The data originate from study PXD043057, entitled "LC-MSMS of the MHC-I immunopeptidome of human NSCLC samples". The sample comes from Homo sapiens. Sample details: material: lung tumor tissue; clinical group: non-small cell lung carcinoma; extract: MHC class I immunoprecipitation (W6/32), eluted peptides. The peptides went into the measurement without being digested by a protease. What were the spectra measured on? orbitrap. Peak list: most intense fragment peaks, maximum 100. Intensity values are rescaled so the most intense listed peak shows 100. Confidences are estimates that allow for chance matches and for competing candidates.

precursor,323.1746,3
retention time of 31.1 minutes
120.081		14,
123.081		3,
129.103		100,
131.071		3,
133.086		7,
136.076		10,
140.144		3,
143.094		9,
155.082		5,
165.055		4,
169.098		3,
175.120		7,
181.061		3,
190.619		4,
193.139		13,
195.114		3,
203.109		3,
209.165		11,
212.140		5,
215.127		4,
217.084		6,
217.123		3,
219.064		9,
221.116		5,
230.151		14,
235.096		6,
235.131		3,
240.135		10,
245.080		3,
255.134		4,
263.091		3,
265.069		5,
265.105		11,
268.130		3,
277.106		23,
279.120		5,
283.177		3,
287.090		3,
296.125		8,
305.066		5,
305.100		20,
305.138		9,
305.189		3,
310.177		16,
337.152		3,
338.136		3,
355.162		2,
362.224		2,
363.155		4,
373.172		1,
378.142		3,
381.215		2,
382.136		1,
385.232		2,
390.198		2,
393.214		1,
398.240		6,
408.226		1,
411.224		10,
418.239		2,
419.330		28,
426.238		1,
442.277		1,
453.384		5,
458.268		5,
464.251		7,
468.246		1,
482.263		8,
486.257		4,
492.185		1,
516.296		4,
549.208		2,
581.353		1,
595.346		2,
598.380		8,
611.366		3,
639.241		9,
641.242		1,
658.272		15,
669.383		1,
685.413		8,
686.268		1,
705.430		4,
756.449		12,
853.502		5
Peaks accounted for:
- immonium Y, 136.076
- a2, 217.084
- b2, 245.080
- y2, 310.177
- b3-H2O, 355.162
- y6++, 362.224
- b3, 373.172
- y3-H2O, 393.214
- y3, 411.224
- y4-H2O, 464.251
- b4-H2O, 468.246
- y4, 482.263
- b4, 486.257
- y5, 595.346
- y6-H2O, 705.430
First choice: DEKIATKY - 90%
Mass error: -0.2 ppm | Explained intensity: 13% | Bond coverage: 5 of 7 | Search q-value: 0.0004 | Precursor neutral mass: 966.502 Da | Order not shown by the fragments: D1-E2, K7-Y8